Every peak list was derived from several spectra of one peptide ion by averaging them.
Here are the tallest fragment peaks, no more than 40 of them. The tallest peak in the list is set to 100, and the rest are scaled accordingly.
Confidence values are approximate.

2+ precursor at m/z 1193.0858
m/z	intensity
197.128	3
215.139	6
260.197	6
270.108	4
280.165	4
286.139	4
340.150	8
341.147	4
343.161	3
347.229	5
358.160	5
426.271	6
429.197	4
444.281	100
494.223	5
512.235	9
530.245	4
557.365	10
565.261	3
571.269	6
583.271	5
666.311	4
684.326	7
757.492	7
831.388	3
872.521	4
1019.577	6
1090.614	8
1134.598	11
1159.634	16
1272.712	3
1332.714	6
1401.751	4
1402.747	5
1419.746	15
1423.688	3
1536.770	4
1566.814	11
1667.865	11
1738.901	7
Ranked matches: {"EIDATC[+57.0215]TFSNQVFDSLIPSLK": "confident, 99%"}
Modifications: carbamidomethylation on C6 | Molecular formula: C105H165N25O36S | Explained intensity: 49% | Bonds covered: 8 of 20
Peaks accounted for:
197.128	3	none
215.139	6	a(2)
260.197	6	y(2)
270.108	4	none
280.165	4	none
286.139	4	none
340.150	8	b(3)-18
341.147	4	none
343.161	3	none
347.229	5	y(3)
358.160	5	b(3)
426.271	6	y(4)-18
429.197	4	b(4)
444.281	100	y(4)
494.223	5	none
512.235	9	b(5)-18
530.245	4	b(5)
557.365	10	y(5)
565.261	3	none
571.269	6	none
583.271	5	none
666.311	4	none
684.326	7	none
757.492	7	none
831.388	3	none
872.521	4	none
1019.577	6	y(9)
1090.614	8	none
1134.598	11	none
1159.634	16	none
1272.712	3	none
1332.714	6	none
1401.751	4	none
1402.747	5	none
1419.746	15	none
1423.688	3	none
1536.770	4	none
1566.814	11	none
1667.865	11	none
1738.901	7	none

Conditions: organism=Escherichia coli. Fragmentation used: HCD.